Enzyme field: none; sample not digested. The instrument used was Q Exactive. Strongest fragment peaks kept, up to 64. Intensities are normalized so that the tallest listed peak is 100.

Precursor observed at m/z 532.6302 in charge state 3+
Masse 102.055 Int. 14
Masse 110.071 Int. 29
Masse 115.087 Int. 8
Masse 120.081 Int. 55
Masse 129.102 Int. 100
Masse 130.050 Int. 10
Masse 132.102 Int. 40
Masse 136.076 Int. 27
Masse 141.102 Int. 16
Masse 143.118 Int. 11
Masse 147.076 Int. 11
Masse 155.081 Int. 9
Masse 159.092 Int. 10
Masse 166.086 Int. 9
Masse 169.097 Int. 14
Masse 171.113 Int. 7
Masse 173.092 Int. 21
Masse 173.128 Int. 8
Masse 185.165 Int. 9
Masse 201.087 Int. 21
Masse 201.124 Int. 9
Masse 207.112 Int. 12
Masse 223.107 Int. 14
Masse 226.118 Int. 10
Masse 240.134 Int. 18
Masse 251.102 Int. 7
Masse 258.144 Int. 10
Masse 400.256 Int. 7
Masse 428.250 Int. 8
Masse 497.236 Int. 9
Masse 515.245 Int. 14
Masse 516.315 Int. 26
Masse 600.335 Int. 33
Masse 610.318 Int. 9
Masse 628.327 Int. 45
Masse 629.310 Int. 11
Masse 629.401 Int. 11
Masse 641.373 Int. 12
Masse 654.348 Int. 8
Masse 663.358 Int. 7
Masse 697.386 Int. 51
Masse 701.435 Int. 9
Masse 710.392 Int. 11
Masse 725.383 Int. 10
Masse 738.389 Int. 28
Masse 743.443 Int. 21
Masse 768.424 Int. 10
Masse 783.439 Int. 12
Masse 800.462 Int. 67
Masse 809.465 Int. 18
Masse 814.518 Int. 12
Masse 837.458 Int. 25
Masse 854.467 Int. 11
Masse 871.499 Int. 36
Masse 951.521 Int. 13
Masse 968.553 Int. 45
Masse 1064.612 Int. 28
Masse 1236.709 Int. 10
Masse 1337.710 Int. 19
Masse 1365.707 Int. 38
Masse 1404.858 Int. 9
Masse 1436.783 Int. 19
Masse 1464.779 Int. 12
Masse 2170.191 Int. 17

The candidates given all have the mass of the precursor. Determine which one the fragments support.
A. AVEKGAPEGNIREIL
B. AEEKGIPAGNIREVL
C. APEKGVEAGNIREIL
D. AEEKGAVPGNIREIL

Pick B, AEEKGIPAGNIREVL. Ion matches (b and y): 4 for A, 13 for B, 3 for C and 4 for D.

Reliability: 99%
What each peak is:
y(7)	800.462
a(7)	697.386
y(9)	968.553
b(6)	628.327
y(1)	132.102
b(13)	1365.707
y(8)	871.499
a(6)	600.335
y(10)-NH3	1064.612
y(4)	516.315
b(2)	201.087
y(6)	743.443
a(2)	173.092
a(13)	1337.710
a(14)	1436.783
b(5)	515.245
imm(E)	102.055
y(9)-NH3	951.521
b(14)	1464.779
y(7)-NH3	783.439
y(5)	629.401
y(8)-NH3	854.467
b(7)	725.383
internal PAG	226.118
b(5)-H2O	497.236
b(6)-H2O	610.318
internal EKGI	428.250